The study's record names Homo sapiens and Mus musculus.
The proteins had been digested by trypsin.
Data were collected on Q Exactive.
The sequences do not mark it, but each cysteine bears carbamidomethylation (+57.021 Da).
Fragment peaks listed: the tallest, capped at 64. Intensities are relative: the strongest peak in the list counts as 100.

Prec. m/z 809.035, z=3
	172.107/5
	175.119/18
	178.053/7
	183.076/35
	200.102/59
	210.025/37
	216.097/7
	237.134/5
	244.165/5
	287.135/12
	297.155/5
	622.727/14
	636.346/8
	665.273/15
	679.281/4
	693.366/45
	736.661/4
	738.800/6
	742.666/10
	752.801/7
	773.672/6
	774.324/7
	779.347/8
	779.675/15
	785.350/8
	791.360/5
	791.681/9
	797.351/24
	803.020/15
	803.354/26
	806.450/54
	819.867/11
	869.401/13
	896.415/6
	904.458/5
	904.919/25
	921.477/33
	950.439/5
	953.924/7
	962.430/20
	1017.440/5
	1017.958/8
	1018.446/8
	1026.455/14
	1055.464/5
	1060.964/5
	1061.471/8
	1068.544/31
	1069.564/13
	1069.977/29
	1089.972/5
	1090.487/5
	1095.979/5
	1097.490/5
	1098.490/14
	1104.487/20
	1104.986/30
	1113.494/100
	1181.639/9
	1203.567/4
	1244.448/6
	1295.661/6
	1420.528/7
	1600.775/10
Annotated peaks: no ion series assigned
Best hit: no peptide assigned
Neutral mass: 2424.083 Da